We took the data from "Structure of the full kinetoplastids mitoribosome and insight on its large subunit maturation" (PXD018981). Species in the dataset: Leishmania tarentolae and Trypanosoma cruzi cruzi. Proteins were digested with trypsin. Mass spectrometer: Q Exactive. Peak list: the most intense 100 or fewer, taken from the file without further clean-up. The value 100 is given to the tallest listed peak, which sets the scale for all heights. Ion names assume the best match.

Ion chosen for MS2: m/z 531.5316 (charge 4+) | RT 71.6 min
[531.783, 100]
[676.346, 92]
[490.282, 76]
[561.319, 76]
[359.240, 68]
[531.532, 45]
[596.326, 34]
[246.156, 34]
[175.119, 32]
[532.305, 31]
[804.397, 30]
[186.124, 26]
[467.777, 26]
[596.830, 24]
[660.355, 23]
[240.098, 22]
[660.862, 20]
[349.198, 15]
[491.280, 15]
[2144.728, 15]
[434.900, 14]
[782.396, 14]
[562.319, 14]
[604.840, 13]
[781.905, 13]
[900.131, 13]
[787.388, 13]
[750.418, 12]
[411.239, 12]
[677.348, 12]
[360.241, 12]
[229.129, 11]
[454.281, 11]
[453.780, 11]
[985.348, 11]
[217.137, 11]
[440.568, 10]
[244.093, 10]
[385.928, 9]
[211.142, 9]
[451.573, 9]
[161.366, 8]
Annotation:
175.119  y1 +R
246.156  y2 +A
359.240  y3 +I
490.282  y4 +M
561.319  y5 +A
676.346  y6 +D
804.397  y7 +Q
186.124  b2 +GK
750.418  b7
411.239  b8^2 +A
467.777  b9^2 +L
596.326  b11^2 +QE
660.355  b12^2 +Q
440.568  b12^3
781.905  b14^2 +QD
229.129  y2-NH3
787.388  y7-NH3
782.396  y14-H2O^2
531.532  prec^4
244.093  int. QD
360.241  y3 13C
531.783  prec^4 13C
562.319  y5 13C
596.830  b11^2 13C
660.862  b12^2 13C
677.348  y6 13C
Call: GKLDKAHALQEQQDAMIAR
Chance of being right: 99%
Modifications: none | Precursor mass error: +0.9 ppm | Explained intensity: 80% | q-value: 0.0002